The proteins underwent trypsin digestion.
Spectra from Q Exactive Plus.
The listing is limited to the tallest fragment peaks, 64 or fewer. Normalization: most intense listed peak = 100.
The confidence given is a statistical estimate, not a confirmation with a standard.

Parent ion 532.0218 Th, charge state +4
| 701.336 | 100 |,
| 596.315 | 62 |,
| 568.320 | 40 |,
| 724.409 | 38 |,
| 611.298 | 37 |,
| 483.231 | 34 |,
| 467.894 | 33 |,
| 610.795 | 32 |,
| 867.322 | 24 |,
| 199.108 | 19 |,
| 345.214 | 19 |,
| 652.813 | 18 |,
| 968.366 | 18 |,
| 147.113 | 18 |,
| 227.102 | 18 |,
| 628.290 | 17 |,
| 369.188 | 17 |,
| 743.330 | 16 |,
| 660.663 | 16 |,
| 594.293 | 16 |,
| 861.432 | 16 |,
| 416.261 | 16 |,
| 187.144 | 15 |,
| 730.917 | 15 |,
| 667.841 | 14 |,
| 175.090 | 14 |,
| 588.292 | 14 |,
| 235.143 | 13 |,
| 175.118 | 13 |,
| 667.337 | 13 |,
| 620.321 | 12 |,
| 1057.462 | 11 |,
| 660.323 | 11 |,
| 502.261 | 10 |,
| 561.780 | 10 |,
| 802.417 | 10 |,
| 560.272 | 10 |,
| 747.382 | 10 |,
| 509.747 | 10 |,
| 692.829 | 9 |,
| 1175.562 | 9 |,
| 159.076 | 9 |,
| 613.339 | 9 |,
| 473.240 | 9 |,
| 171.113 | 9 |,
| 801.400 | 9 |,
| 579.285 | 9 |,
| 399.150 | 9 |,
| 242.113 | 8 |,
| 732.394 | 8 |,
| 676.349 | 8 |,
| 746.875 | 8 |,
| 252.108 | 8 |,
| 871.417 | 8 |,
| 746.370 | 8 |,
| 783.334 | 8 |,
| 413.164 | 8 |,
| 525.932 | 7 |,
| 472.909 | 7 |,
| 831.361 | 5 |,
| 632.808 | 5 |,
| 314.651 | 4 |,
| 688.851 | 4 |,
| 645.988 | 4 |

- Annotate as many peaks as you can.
  701.336 is y12²⁺, 596.315 is b5, 568.320 is a5, 724.409 is b6, 483.231 is b4, 467.894 is y12³⁺, 199.108 is int PT, 345.214 is y3, 652.813 is y11²⁺, 147.113 is y1, 227.102 is int PE, 369.188 is b3, 660.663 is b17³⁺ M+1, 594.293 is b15³⁺, 588.292 is y10²⁺, 660.323 is b17³⁺, 502.261 is y8²⁺, 561.780 is b10²⁺, 692.829 is y12-NH3²⁺, 1175.562 is y10, 171.113 is int PT-CO, 579.285 is b5-NH3, 399.150 is int PEGD

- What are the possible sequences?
  1. RPDNLKPEGDFERPEPTK [0.99]

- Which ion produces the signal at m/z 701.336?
  m/z 701.336 is assigned as y12²⁺, that is, the last 12 residues (PEGDFERPEPTK), charge 2+.

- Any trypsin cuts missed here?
  Zero missed sites.

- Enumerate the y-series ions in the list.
  y1, y3, y8, y10, y11 and y12.